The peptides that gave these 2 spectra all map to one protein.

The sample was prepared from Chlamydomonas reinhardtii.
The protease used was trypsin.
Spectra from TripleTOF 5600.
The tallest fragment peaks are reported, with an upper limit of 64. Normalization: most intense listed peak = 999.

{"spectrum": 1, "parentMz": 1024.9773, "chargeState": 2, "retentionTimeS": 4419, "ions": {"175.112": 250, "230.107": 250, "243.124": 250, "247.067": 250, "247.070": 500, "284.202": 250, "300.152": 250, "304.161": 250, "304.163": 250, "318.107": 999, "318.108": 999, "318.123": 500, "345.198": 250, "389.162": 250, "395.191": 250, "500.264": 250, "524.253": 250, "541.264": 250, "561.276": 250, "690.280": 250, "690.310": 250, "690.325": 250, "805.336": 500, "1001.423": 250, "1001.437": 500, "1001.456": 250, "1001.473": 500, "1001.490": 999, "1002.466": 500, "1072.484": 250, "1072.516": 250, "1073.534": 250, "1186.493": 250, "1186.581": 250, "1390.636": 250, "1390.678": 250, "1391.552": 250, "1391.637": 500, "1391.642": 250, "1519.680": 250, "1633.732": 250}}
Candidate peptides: {"MDAVLEGFNAPVDEGAEER": "99%"}
Assignments: b3 (318.108), b2 (247.070), y7 (805.336), y2 (304.161), y6 (690.310), y9 (1001.456), y10 (1072.484), y13 (1390.636), y14 (1519.680)

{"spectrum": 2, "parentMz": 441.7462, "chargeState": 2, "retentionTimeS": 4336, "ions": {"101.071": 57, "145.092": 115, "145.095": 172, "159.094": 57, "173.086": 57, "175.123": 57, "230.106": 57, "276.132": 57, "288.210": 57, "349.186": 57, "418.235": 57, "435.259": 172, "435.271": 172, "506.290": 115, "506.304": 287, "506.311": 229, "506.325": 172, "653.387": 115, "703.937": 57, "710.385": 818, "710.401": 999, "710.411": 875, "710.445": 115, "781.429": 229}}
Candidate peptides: {"TAGFAFLR": "99%"}
Assignments: y6 (710.401), y4 (506.311), y7 (781.429), a2 (145.095), y3 (435.271), y5 (653.387)

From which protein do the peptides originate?
Uncharacterized protein (CHLRE_05g233050v5, A8JG73).

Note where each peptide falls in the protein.
MDAVLEGFNAPVDEGAEER (44-62), TAGFAFLR (148-155).

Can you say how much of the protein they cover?
27 of 180 residues covered (15%).